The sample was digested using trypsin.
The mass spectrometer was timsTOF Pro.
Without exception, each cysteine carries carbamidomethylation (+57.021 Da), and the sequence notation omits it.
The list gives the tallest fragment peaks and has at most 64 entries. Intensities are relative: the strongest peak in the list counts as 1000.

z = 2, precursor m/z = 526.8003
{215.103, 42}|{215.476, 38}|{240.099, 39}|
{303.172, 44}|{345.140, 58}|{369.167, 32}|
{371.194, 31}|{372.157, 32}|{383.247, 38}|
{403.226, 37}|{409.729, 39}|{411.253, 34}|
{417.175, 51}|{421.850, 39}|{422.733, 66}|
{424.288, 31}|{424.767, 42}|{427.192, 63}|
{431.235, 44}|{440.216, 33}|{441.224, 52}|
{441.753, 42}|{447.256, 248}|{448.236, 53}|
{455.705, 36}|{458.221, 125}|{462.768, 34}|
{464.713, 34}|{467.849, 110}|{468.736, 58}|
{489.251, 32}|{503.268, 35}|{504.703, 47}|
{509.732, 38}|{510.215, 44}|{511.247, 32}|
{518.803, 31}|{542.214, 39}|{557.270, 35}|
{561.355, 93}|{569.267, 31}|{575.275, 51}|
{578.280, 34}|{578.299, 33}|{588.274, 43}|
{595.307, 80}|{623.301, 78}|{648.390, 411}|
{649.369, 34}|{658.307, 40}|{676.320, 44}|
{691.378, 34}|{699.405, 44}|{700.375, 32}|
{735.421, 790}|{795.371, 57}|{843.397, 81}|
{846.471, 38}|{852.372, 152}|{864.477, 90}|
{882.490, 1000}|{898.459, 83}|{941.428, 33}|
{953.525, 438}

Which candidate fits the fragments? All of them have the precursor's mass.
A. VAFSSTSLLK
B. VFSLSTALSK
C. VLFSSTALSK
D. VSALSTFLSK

Option A, VAFSSTSLLK.

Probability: 0.99
Ion assignments:
- y8+, 882.490
- y7+, 735.421
- y9+, 953.525
- y6+, 648.390
- y5+, 561.355
- y8-H2O+, 864.477
- b6-H2O+, 575.275